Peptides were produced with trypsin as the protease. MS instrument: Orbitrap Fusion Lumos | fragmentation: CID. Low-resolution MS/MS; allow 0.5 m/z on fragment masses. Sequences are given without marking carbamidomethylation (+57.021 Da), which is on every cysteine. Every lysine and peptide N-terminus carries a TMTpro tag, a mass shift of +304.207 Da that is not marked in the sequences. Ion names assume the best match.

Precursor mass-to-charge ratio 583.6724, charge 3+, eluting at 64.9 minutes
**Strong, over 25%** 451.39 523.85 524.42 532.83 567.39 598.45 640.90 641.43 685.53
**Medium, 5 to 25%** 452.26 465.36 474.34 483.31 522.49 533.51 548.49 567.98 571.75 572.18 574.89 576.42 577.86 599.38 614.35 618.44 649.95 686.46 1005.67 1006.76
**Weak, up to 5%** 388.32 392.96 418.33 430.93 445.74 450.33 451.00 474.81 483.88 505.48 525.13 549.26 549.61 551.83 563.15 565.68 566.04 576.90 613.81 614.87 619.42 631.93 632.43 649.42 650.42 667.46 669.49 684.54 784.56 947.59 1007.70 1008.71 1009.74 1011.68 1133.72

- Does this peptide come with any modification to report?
  Negative.

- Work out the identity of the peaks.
  451.39 → y1 +K
598.45 → y2 +F
685.53 → y3 +S
784.56 → y4 +V
418.33 → b1 +I
532.83 → b8^2
576.42 → b9^2 +S
649.95 → b10^2 +F
667.46 → y3-18
474.34 → b7-18^2
567.39 → b9-18^2
640.90 → b10-18^2
577.86 → precursor-18^3
452.26 → y1 isotope
599.38 → y2 isotope

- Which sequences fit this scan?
  IGQTSSSVSFK (0.99)

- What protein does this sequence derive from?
  Integrin alpha-2 (ITGA2, P17301), residues 1028 to 1038.

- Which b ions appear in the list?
  b1, b8, b9 and b10.

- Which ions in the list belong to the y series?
  y1, y2, y3 and y4.

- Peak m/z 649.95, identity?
  m/z 649.95: b10^2, the first 10 residues (IGQTSSSVSF), charge 2+.